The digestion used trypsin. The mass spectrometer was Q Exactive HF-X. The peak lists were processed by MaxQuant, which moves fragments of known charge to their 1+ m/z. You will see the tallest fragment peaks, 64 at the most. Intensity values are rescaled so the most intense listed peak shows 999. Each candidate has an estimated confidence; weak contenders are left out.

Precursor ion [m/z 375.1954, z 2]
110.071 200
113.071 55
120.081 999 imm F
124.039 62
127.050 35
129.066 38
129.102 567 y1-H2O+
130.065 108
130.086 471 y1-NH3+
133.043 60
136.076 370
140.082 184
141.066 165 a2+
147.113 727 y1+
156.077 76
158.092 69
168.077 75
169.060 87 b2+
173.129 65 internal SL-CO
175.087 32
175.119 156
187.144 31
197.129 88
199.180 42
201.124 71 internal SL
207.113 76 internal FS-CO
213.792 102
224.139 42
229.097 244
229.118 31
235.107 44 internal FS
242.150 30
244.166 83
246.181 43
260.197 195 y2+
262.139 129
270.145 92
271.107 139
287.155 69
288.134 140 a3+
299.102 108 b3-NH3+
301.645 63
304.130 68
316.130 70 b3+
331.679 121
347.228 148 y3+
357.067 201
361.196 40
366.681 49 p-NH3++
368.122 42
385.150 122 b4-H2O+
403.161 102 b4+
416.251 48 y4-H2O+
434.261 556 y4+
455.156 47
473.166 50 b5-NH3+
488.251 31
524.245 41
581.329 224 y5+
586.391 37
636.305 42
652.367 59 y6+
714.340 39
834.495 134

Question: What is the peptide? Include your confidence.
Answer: N[Ammonia-loss]AFSSLK
Confidence: 0.90
Lower-ranked matches: none

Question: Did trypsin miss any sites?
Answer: It has none.

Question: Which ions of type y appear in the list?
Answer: y1, y2, y3, y4, y5 and y6.

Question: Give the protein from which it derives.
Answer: Lumican (lum.L, Q7SYS8), residues 123 to 129; number of other genes with the same peptide: 2.

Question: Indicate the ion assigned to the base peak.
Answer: The ion at m/z 120.081 is imm F, corresponding to the immonium ion of phenylalanine.